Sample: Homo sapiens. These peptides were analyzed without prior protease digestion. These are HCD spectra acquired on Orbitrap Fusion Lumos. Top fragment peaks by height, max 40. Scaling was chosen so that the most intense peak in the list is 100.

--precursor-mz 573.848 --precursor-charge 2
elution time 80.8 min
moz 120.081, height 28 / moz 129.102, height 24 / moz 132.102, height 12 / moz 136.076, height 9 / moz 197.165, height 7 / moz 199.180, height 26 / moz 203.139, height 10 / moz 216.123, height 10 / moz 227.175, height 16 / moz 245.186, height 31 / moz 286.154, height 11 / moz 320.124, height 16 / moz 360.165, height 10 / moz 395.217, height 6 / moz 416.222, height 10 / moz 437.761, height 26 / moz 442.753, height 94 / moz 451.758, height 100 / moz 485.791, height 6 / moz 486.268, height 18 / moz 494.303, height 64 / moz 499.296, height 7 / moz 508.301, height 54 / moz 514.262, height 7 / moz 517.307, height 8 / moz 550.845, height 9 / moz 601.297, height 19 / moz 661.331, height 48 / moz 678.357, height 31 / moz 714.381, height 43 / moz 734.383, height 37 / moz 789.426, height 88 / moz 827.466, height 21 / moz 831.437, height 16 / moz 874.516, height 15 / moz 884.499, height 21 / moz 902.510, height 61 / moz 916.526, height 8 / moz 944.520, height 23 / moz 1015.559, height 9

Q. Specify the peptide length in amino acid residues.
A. It has 9 residues.

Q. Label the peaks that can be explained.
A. 132.102: y1, 245.186: y2, 286.154: b2, 514.262: b4, 661.331: b5, 789.426: b6, 395.217: b6^2+, 902.510: b7, 451.758: b7^2+, 508.301: b8^2+, 227.175: y2-H2O, 884.499: b7-H2O, 442.753: b7-H2O^2+, 499.296: b8-H2O^2+, 486.268: a4, 874.516: a7, 120.081: F immonium

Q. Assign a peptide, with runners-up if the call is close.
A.
1) ERDLFKLIL	very strong, 99%

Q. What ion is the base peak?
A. It is b7^2+ at m/z 451.758: the first 7 residues (ERDLFKL), charge 2+.

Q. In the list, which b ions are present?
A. b2, b4, b5, b6, b7 and b8.

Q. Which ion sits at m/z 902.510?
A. The peak at m/z 902.510 is the ion b7, which here means the first 7 residues (ERDLFKL), charge 1+.

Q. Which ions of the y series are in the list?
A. y1 and y2.